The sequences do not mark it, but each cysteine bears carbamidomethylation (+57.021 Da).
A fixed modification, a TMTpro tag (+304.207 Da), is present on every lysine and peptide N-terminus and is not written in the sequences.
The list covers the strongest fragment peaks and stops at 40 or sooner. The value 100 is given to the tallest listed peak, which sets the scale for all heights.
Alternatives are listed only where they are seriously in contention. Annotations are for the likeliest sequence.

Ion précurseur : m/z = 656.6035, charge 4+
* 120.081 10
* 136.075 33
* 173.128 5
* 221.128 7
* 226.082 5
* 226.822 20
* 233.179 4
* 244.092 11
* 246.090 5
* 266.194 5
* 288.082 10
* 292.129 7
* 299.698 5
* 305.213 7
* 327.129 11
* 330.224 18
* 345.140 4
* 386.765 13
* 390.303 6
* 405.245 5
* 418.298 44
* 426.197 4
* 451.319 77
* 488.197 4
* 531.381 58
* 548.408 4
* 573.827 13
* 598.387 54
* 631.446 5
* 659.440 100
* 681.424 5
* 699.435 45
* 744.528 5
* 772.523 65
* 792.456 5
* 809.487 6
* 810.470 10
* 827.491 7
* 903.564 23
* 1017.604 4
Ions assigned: 451.319 y1; 598.387 y2; 299.698 y2++; 699.435 y3; 827.491 y4; 418.298 b1; 531.381 b2; 659.440 b3; 772.523 b4; 903.564 b5; 1017.604 b6; 681.424 y3-H2O; 809.487 y4-H2O; 810.470 y4-NH3; 405.245 y4-H2O++; 390.303 a1; 631.446 a3; 744.528 a4; 226.082 internal-NE-H2O; 244.092 internal-NE; 246.090 internal-MN; 288.082 internal-DGD; 292.129 internal-YQ; 327.129 internal-NET-H2O; 345.140 internal-NET; 120.081 immonium F; 136.075 immonium Y; 305.213 tag ion
Possible peptides:
#1 LIQLMNETVDGDYQTFK | 99%
PTMs: only the fixed ones; Molecular formula: C105[13C]14H189N23[15N]4O36S; Theoretical neutral mass: 2622.3860 Da; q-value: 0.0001; Measured neutral mass: 2622.385 Da

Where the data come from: Proteolysis: trypsin. Tandem mass spectra were obtained on Orbitrap Fusion Lumos.